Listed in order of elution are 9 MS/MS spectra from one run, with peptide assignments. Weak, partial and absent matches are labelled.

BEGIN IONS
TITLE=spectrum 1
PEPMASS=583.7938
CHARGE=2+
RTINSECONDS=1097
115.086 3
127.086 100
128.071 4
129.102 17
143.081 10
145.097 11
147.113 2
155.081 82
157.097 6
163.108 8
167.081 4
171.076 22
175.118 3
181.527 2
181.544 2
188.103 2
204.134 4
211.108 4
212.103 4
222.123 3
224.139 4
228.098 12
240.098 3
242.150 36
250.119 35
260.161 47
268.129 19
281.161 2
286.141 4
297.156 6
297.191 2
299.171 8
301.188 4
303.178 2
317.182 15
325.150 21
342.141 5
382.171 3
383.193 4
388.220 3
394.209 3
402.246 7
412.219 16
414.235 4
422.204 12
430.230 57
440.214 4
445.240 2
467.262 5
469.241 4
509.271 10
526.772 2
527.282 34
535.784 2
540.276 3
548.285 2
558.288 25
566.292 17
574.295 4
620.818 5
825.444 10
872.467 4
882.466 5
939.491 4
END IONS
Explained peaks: 147.11 (y1), 204.13 (y2), 388.22 (y4), 445.24 (y5), 558.29 (y6), 825.44 (y9), 882.47 (y10), 939.49 (y11), 526.77 (y12^2), 228.10 (b3), 342.14 (b5), 129.10 (y1-18)
Top candidate: GGP[Oxidation]GGPGLP[Oxidation]GP[Oxidation]AGK 40%

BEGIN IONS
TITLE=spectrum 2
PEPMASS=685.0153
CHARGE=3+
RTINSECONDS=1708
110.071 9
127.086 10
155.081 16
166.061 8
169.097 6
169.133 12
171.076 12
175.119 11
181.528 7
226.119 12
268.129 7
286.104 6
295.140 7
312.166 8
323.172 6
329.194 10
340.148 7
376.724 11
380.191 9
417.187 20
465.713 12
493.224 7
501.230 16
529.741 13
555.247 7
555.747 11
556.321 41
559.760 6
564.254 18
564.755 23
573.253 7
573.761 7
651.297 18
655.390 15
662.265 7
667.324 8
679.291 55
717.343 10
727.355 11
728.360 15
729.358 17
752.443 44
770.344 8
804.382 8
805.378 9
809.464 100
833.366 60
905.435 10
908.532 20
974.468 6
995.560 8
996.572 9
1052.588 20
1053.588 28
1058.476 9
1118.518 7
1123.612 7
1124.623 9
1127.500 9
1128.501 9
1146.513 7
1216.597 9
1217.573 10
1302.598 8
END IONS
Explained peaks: 175.12 (y1), 329.19 (y3), 556.32 (y6), 655.39 (y7), 752.44 (y8), 376.72 (y8^2), 809.46 (y9), 908.53 (y10), 995.56 (y11), 1052.59 (y12), 1123.61 (y13), 166.06 (b1), 493.22 (b4), 679.29 (b6), 340.15 (b6^2), 833.37 (b8), 417.19 (b8^2), 465.71 (b9^2), 501.23 (b10^2), 1058.48 (b11), 529.74 (b11^2), 573.25 (b12^2), 651.30 (b14^2), 312.17 (y3-17), 662.27 (b6-17), 1127.50 (b12-18), 564.25 (b12-18^2), 804.38 (b18-18^2), 127.09 (internal-PG-28), 155.08 (internal-PG), 169.10 (internal-PA), 226.12 (internal-GPA), 323.17 (internal-PGPA), 380.19 (internal-PGPAG), 110.07 (immonium H), 564.76 (b12-18^2 M+1), 1124.62 (y13 M+1), 1128.50 (b12-18 M+1)
Top candidate: [Formyl]-HGNRGEPGPAGSVGPVGAVGPR 90%
Calculated monoisotopic mass: 2052.0249 Da | Organism: Mus musculus

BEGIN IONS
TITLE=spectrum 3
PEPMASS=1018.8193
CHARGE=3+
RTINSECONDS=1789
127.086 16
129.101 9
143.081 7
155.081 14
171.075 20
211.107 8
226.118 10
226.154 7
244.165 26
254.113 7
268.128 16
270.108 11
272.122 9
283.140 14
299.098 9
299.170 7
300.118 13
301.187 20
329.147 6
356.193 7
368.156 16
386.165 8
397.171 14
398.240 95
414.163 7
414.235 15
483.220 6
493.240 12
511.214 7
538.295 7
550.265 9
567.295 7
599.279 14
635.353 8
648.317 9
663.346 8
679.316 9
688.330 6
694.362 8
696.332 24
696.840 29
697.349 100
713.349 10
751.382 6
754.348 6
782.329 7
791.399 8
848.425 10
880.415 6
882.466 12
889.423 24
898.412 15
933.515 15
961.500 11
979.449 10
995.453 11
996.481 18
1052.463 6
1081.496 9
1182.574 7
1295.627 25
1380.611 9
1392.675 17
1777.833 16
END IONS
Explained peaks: 244.17 (y2), 301.19 (y3), 398.24 (y4), 697.35 (y7), 882.47 (y9), 1182.57 (y12), 1295.63 (y13), 648.32 (y13^2), 1392.68 (y14), 696.84 (y14^2), 1777.83 (y19), 889.42 (y19^2), 414.16 (b5), 979.45 (b11), 129.10 (y1-18), 226.15 (y2-18), 688.33 (y14-17^2), 880.42 (y19-18^2), 299.10 (b4-18), 386.17 (a5), 127.09 (internal-GP-28), 143.08 (internal-P[Oxidation]G-28), 155.08 (internal-GP), 171.08 (internal-P[Oxidation]G), 211.11 (internal-PP[Oxidation]), 226.12 (internal-PQ), 254.11 (internal-P[Oxidation]GT-18), 268.13 (internal-GPP[Oxidation]), 272.12 (internal-P[Oxidation]GT), 283.14 (internal-GPQ), 299.17 (internal-QGL), 300.12 (internal-P[Oxidation]GE), 329.15 (internal-P[Oxidation]GTG), 356.19 (internal-GLQG), 397.17 (internal-PP[Oxidation]GE), 483.22 (internal-P[Oxidation]GTGGP), 493.24 (internal-PP[Oxidation]GPQ), 511.21 (internal-PP[Oxidation]GEN), 550.27 (internal-PP[Oxidation]GPQG), 599.28 (internal-P[Oxidation]GENGK)
Top candidate: GDSGPP[Oxidation]GPQGLQGIP[Oxidation]GTGGPP[Oxidation]GENGKP[Oxidation]GEPGPK 30%

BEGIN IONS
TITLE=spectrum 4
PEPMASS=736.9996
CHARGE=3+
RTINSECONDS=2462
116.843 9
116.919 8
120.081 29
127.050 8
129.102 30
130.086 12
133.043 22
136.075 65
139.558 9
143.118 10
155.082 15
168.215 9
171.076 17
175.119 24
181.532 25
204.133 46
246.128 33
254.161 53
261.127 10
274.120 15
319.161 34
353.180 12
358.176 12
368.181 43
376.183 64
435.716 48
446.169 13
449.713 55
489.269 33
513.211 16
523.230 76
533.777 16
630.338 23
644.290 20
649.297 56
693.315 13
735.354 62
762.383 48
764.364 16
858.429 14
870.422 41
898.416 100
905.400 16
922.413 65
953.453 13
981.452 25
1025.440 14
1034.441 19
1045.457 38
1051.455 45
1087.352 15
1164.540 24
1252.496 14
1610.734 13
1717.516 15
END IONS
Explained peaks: 204.13 (y2), 319.16 (y3), 376.18 (y4), 489.27 (y5), 649.30 (y6), 762.38 (y7), 922.41 (y8), 1051.46 (y9), 1164.54 (y10), 254.16 (b2), 735.35 (b7), 368.18 (b7^2), 898.42 (b8), 449.71 (b8^2), 1045.46 (b9), 523.23 (b9^2), 644.29 (b11^2), 129.10 (y1-18), 130.09 (y1-17), 981.45 (b9-64), 870.42 (a8), 246.13 (internal-C[Carbamidomethyl]L-28), 261.13 (internal-M[Oxidation]L), 274.12 (internal-C[Carbamidomethyl]L), 446.17 (internal-C[Carbamidomethyl]LGN[Deamidated]), 133.04 (immonium C(cam)), 136.08 (immonium Y)
Top candidate: RPHETGGYM[Oxidation]LEC[Carbamidomethyl]LC[Carbamidomethyl]LGN[Deamidated]GK 99%
Calculated monoisotopic mass: 2207.9762 Da | Organism: Mus musculus

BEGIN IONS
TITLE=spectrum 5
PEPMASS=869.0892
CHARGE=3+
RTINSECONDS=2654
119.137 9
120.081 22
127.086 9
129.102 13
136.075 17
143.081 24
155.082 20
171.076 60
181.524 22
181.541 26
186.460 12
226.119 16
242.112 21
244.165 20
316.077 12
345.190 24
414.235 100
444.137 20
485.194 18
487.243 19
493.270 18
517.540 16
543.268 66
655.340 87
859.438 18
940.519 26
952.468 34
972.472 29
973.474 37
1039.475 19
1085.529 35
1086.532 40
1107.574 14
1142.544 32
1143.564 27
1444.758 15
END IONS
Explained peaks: 244.17 (y2), 414.24 (y4), 655.34 (y7), 859.44 (y9), 972.47 (y10), 1085.53 (y11), 543.27 (y11^2), 1142.54 (y12), 129.10 (y1-18), 485.19 (b6-18), 127.09 (internal-GP-28), 143.08 (internal-GP[Oxidation]-28), 155.08 (internal-GP), 171.08 (internal-GP[Oxidation]), 226.12 (internal-GPA), 242.11 (internal-AGP[Oxidation]), 120.08 (immonium F), 1086.53 (y11 M+1)
Top candidate: GSDGSVGPVGPAGPIGSAGP[Oxidation]P[Oxidation]GFP[Oxidation]GAP[Oxidation]GPK 40%

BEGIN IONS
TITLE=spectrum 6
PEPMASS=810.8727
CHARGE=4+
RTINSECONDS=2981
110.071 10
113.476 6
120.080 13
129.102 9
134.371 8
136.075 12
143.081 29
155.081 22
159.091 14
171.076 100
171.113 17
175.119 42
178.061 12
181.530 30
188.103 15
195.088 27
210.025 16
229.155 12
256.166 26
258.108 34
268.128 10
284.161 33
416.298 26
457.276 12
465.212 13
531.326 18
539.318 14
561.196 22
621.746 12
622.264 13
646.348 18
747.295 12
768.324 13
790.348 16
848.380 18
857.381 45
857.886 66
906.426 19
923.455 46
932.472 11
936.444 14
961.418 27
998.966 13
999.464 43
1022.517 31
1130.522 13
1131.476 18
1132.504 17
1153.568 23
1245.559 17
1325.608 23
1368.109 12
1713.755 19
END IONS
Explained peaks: 175.12 (y1), 416.30 (y3), 531.33 (y4), 646.35 (y5), 923.46 (y7), 1022.52 (y8), 1153.57 (y9), 1325.61 (y11), 1713.76 (y15), 857.38 (y15^2), 998.97 (y18^2), 195.09 (b2), 622.26 (b7), 790.35 (b9), 961.42 (b11), 1131.48 (b13), 906.43 (y7-17), 848.38 (y15-18^2), 143.08 (internal-P[Oxidation]G-28), 155.08 (internal-GP), 171.08 (internal-P[Oxidation]G), 171.11 (internal-GL), 258.11 (internal-P[Oxidation]GS), 268.13 (internal-P[Oxidation]GP), 284.16 (internal-P[Oxidation]GL), 561.20 (internal-P[Oxidation]GSMGD), 110.07 (immonium H), 136.08 (immonium Y), 857.89 (y15^2 M+1)
Top candidate: GHP[Oxidation]GSP[Oxidation]GPAGNP[Oxidation]GLP[Oxidation]GLP[Oxidation]GSMGDMVNYDDIKR 35%

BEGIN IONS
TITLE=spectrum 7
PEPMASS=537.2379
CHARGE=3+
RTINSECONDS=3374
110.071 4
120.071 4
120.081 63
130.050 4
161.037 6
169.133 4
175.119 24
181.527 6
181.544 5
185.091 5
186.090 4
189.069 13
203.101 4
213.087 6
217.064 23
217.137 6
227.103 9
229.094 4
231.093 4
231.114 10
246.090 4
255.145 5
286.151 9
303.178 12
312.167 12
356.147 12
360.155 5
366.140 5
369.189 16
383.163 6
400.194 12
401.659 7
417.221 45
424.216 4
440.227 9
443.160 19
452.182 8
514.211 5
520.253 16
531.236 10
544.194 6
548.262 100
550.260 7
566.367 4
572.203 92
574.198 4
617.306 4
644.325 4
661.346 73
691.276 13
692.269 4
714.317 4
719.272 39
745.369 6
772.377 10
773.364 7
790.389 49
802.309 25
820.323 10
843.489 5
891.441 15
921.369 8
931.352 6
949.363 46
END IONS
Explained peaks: 175.12 (y1), 303.18 (y2), 417.22 (y3), 548.26 (y4), 661.35 (y5), 790.39 (y6), 891.44 (y7), 217.06 (b2), 443.16 (b4), 572.20 (b5), 719.27 (b6), 820.32 (b7), 949.36 (b8), 286.15 (y2-17), 400.19 (y3-17), 644.33 (y5-17), 772.38 (y6-18), 773.36 (y6-17), 802.31 (b7-18), 931.35 (b8-18), 189.07 (a2), 691.28 (a6), 921.37 (a8), 531.24 (p-18^3), 227.10 (internal-PE), 246.09 (internal-MN), 356.15 (internal-PEE), 120.08 (immonium F)
Top candidate: M[Oxidation]S[Dehydrated]PEEFTEIMNQR 75%; M[Oxidation]SPE[Dehydrated]EFTEIMNQR 10%
Organism: Mus musculus

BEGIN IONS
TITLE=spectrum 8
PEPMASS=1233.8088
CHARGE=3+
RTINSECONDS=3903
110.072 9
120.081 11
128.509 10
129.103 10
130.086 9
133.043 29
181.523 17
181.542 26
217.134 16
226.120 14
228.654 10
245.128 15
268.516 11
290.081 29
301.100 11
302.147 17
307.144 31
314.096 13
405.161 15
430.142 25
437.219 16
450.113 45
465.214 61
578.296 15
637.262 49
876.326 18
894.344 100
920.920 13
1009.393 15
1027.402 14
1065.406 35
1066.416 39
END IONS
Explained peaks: 307.14 (y2), 465.21 (y4), 637.26 (y6), 894.34 (y8), 1065.41 (y10), 290.08 (b2), 450.11 (b3), 1027.40 (b8), 129.10 (y1-18), 130.09 (y1-17), 1009.39 (b8-18), 133.04 (a1), 217.13 (internal-PF-28), 245.13 (internal-PF), 405.16 (internal-C[Carbamidomethyl]PF), 430.14 (internal-PC[Carbamidomethyl]GN[Deamidated]), 578.30 (internal-PFGYI), 120.08 (immonium F), 1066.42 (y10 M+1)
Top candidate: C[Carbamidomethyl]EC[Carbamidomethyl]PFGYILEGNEC[Carbamidomethyl]VDTDEC[Carbamidomethyl]SVGNPC[Carbamidomethyl]GN[Deamidated]GTC[Carbamidomethyl]K 90%
Calculated monoisotopic mass: 3698.4034 Da | Organism: Mus musculus

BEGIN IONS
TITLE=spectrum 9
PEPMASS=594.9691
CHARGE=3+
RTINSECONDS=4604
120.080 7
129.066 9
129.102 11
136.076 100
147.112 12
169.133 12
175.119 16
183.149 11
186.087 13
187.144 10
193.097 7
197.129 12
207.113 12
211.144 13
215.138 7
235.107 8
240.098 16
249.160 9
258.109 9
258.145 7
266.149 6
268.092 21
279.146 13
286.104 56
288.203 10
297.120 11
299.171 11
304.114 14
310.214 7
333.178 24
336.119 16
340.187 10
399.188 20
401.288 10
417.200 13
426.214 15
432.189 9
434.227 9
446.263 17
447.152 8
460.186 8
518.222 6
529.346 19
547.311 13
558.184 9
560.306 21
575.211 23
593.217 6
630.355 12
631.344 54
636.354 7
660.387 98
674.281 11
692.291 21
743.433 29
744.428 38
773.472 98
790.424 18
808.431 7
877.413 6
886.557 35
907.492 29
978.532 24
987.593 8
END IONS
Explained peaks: 147.11 (y1), 333.18 (y3), 446.26 (y4), 560.31 (y5), 631.34 (y6), 744.43 (y7), 907.49 (y8), 978.53 (y9), 258.11 (b2), 593.22 (b5), 692.29 (b6), 129.10 (y1-18), 258.15 (y2-18), 240.10 (b2-18), 297.12 (b3-18), 460.19 (b4-18), 575.21 (b5-18), 674.28 (b6-18), 299.17 (internal-LAN), 336.12 (internal-GYD), 136.08 (immonium Y)
Top candidate: EQGYDVIAYLANIGQ[Deamidated]K 98%
Calculated monoisotopic mass: 1781.8836 Da | Organism: Mus musculus

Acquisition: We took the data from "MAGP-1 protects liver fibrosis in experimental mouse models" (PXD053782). Source organism: Mus musculus. Conditions of this sample: material: liver extracellular matrix scaffold; genotype: wild type (Mfap2+/+ littermate); treatment: carbon tetrachloride (CCl4) injection; time: 8 weeks of CCl4; extract: decellularized insoluble matrix, in-solution digest. The protease here was trypsin. Fragmentation was carried out by HCD, with LTQ Orbitrap Elite as the instrument.